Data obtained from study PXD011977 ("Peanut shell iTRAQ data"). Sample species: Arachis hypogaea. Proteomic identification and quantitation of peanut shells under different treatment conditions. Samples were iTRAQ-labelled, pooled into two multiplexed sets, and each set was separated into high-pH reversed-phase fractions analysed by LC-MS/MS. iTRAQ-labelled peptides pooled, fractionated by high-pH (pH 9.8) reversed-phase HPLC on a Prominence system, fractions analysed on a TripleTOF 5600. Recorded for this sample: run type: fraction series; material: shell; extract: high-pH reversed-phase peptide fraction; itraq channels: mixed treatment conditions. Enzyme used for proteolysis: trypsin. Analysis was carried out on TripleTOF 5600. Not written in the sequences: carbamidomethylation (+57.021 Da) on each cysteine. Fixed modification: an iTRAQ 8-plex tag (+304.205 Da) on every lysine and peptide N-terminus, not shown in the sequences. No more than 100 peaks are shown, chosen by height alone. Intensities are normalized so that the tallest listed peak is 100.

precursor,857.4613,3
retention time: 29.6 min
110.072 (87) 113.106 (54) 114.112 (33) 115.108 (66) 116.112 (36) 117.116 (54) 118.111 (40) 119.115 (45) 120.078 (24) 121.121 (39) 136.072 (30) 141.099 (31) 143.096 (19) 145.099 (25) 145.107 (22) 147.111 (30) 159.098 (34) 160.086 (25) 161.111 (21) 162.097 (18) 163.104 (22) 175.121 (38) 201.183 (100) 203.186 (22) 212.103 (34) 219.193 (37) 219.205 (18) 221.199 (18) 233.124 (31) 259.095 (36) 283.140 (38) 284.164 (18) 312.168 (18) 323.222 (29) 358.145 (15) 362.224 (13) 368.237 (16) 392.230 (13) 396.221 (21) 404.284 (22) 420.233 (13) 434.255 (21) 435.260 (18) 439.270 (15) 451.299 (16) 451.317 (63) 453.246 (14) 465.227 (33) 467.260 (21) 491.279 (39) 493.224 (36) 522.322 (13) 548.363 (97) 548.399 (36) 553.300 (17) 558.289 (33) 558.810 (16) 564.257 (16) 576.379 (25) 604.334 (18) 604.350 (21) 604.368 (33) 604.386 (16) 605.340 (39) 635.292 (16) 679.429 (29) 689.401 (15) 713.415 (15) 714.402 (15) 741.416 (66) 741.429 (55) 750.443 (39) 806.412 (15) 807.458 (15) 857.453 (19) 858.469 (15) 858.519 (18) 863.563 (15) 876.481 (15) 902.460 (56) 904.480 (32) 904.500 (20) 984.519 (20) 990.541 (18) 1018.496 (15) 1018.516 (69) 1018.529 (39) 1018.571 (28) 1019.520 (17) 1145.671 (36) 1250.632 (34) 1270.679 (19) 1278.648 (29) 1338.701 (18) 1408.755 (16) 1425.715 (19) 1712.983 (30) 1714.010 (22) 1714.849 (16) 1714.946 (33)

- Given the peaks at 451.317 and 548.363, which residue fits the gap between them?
  The spacing of 97.046 matches proline (P), whose residue mass is 97.053.

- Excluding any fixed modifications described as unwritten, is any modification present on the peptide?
  No reportable modification.

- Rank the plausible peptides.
  EGLHYNPYFPGGAIAMPK
ID confidence: secure

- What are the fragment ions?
  Imm-H = 110.07 | tag reporter = 113.11 | tag reporter = 114.11 | tag reporter = 115.11 | tag reporter = 116.11 | tag reporter = 117.12 | tag reporter = 118.11 | tag reporter = 119.12 | tag reporter = 121.12 | Imm-Y = 136.07 | internal-PGG = 212.10 | internal-PGGA = 283.14 | internal-PGGAI = 396.22 | b1 = 434.26 | y1 = 451.32 | internal-PGGAIA = 467.26 | b2 = 491.28 | y2 = 548.36 | b7 2+ = 558.29 | b3 = 604.37 | b4 = 741.42 | y4 = 750.44 | a5 = 876.48 | b14-NH3 2+ = 902.46 | b5 = 904.48 | b6 = 1018.53 | y9 = 1145.67 | b8 = 1278.65 | b9 = 1425.72

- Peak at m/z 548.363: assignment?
  The ion observed at m/z 548.363 is y2. It represents the last 2 residues (PK), charge 1+.

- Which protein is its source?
  Cytochrome c domain-containing protein (Ahy_A01g004046, A0A445EV57), residues 211 to 228 (not unique: other genes encoding it, 2).

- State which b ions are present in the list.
  b1, b2, b3, b4, b5, b6, b7, b8 and b9.

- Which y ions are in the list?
  y1, y2, y4 and y9.